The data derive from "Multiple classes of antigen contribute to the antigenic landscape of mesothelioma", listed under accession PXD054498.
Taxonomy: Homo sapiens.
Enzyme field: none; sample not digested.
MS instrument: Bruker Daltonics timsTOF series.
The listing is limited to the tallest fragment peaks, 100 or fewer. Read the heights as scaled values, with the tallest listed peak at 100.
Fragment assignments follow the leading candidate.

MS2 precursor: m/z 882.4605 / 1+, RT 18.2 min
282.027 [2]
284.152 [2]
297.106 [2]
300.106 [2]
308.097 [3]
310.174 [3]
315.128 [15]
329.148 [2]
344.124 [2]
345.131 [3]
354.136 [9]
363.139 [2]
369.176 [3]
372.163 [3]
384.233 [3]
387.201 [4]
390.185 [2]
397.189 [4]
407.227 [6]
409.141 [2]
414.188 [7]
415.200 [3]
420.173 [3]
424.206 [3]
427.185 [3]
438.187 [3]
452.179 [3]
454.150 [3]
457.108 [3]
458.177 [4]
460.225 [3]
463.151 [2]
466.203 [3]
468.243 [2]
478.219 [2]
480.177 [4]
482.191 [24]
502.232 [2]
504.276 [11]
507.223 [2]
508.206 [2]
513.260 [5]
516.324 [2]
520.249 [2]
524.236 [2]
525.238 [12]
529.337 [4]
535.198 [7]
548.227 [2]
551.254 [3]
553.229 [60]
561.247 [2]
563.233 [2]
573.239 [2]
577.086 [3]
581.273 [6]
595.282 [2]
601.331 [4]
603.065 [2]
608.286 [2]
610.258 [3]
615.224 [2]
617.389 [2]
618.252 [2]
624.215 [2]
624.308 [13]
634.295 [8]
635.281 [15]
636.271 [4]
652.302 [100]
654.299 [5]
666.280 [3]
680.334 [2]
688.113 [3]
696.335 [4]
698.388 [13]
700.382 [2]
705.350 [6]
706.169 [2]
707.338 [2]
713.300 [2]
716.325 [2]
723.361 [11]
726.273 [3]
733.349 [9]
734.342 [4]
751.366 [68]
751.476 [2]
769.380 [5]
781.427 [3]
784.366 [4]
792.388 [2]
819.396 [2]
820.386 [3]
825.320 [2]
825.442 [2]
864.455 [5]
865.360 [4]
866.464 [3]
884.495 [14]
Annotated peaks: 529.337 -> y5, 781.427 -> y7, 354.136 -> b3, 482.191 -> b4, 553.229 -> b5, 652.302 -> b6, 751.366 -> b7, 634.295 -> b6-H2O, 635.281 -> b6-NH3, 733.349 -> b7-H2O, 734.342 -> b7-NH3, 525.238 -> a5, 624.308 -> a6, 723.361 -> a7, 864.455 -> precursor-H2O, 315.128 -> internal-DQA, 414.188 -> internal-DQAV, 452.179 -> internal-HDQA
Interpretation: THDQAVVL
Match confidence: very strong
PTMs: none
Calculated monoisotopic mass: 881.4607 Da
Precursor mass error: -8.5 ppm
Explained intensity: 58%
Backbone bonds with an ion: 6 of 7
Order not shown by the fragments: H2-D3